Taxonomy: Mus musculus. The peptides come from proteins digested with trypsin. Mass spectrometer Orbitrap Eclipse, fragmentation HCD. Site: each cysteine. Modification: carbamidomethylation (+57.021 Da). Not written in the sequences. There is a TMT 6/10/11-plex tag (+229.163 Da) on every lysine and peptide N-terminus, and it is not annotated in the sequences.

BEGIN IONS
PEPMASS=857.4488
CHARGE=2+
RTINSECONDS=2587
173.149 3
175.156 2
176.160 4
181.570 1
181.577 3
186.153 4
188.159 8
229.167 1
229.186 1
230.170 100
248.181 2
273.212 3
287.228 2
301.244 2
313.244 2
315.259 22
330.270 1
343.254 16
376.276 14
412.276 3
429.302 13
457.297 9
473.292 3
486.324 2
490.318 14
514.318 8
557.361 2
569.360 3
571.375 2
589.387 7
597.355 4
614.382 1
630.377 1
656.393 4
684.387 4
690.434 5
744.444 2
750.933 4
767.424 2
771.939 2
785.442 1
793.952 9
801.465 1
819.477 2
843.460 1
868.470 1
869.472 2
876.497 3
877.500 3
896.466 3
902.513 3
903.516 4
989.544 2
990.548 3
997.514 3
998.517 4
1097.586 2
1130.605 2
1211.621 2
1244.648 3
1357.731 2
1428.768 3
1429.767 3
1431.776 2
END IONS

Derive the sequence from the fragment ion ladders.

The precursor ion at m/z 857.4488 carries charge 2+, so its neutral mass is 1712.883 Da.

y series | from C-terminus | start H2O + H+ (19.018):
y1 376.276: +357.258 = K(+229.16)
y2 490.318: +114.042 = N
y3 589.387: +99.069 = V
y4 690.434: +101.047 = T
y5 819.477: +129.043 = E
Last y -> MH+ (whole peptide): 894.41 = an open gap

Take a proton (1.007) as the start and read the b series from the N-terminus:
b1 343.254: +342.247 = L/I with the terminal +229.16
b2 457.297: +114.043 = N
b3 514.318: +57.021 = G

From b 514.318, y 819.477 and the neutral mass: 381.10 = an open gap

Reading, N- to C-terminus: LNG[gap 381.10]ETVNK (unresolved stretches are given as masses). Any L could be I.

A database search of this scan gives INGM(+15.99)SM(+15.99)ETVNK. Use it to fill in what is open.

381.10 = M(+15.99)SM(+15.99) (calculated 381.103)
Calculated mass 1712.884 Da; observed 1712.883 Da.

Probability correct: 99%
Annotation:
tag ion 230.170
a1 315.259
b1 343.254
y2 490.318
y1 376.276
a2 429.302
b2 457.297
b3 514.318
y3 589.387
y4 690.434
b5-64 684.387
b4-64 597.355
y6-64 902.513
y2-17 473.292
y5 819.477
a3 486.324
y7-64 989.544
y3-18 571.375
y5-18 801.465